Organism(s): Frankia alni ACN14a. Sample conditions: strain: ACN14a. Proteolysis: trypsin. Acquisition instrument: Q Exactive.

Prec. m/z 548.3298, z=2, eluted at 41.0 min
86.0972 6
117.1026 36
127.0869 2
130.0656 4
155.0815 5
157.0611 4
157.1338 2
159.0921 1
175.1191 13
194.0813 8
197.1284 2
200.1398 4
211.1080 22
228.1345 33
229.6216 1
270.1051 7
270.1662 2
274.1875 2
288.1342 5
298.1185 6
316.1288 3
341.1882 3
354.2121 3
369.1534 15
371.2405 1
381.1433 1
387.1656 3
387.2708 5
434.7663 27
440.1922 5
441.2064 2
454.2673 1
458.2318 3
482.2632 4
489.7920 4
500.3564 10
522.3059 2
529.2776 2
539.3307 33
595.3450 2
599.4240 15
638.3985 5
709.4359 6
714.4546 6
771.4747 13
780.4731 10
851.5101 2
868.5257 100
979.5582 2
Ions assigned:
y1 +R 175.1191
y2 +V 274.1875
y3 +I 387.2708
y4 +I 500.3564
y5 +V 599.4240
y6 +D 714.4546
y7 +G 771.4747
y8 +P 868.5257
y8^2 434.7663
b2 +VQ 228.1345
y9-NH3 979.5582
y9-H2O^2 489.7920
b2-NH3 211.1080
a2 200.1398
internal PG-CO 127.0869
internal PG 155.0815
internal PGDVI 482.2632
internal PGDVII 595.3450
immonium L/I 86.0972
Rank 1: VQPGDVIIVR
Certainty: very high, 99%
Alternatives: -
Modified residues: none
Chemical formula: C49H86N14O14
Calculated monoisotopic mass: 1094.6448 Da
Intensity explained: 61%
Cleavages seen: 8 of 9
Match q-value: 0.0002
From protein: Dihydroxy-acid dehydratase (ilvD, Q0RAS3)
Position in protein: 459-468
Observed mass: 1094.645 Da
Stretches of unproven order: V1-Q2
Apparently also in the isolation window: EWAAVPAPVR (2+), giving b2 316.1288, y3 371.2405, b3 387.1656, y5 539.3307, y6 638.3985, y7 709.4359, y8 780.4731